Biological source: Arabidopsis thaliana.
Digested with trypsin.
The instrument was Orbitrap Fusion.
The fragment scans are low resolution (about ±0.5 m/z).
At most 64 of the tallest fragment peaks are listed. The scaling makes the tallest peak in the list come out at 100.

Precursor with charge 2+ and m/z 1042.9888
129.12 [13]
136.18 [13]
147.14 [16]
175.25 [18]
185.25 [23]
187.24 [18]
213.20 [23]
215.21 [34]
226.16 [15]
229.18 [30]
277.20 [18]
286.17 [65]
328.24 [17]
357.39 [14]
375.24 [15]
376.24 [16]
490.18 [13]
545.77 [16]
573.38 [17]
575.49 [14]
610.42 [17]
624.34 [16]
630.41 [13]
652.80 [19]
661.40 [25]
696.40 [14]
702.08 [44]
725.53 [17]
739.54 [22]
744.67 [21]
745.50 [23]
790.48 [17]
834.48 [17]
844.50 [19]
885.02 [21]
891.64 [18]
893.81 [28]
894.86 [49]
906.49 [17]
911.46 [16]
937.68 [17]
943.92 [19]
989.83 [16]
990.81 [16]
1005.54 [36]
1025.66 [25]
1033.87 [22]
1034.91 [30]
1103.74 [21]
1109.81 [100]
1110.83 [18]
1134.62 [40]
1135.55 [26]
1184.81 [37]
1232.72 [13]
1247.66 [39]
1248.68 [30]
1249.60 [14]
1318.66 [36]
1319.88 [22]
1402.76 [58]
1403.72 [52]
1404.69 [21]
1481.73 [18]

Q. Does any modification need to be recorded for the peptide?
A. No, nothing to report.

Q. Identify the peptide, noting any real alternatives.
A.
* VEVFEYALENTEGNDLSR: 0.99

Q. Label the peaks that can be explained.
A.
- Y immonium, 136.18
- y1, 175.25
- b2, 229.18
- b3, 328.24
- y3, 375.24
- y4, 490.18
- y11++, 624.34
- y6, 661.40
- y7, 790.48
- y9, 1005.54
- precursor-H2O++, 1033.87
- precursor-NH3++, 1034.91
- y10, 1134.62
- y10 isotope, 1135.55
- y11, 1247.66
- y11 isotope, 1248.68
- y12, 1318.66
- y13 or b13, 1481.73